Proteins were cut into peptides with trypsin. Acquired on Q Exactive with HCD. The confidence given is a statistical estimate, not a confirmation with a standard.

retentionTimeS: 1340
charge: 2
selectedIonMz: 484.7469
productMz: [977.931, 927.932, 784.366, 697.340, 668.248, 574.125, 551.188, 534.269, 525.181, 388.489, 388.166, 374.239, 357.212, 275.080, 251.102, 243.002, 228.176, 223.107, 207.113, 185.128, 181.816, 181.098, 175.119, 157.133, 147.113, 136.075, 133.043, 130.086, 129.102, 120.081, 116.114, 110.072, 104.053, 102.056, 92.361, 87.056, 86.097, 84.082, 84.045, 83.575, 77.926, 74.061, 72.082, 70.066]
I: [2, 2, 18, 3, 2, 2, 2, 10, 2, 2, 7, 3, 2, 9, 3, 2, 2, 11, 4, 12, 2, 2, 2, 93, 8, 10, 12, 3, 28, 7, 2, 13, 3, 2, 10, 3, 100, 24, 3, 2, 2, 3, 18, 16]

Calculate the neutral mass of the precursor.
Neutral mass: 967.479 Da; formula: (m/z − 1.00728) × 2.

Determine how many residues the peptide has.
8 amino acid residues.

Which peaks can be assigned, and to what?
y1 +K 147.113 | y3 +NL 374.239 | y4 +C[Carbamidomethyl] 534.269 | y5 +Y 697.340 | y6 +S 784.366 | b2 +AI 185.128 | y1-H2O 129.102 | y1-NH3 130.086 | y3-NH3 357.212 | a2 157.133 | SY-CO internal 223.107 | SY internal 251.102 | C[Carbamidomethyl]N internal 275.080 | C[Carbamidomethyl]NL internal 388.166 | immonium K-NH3 84.082 | immonium L/I 86.097 | immonium N 87.056 | immonium C(cam) 133.043 | immonium Y 136.075

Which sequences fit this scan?
AISYC[Carbamidomethyl]NLK
How sure: 99%
Close rivals: none found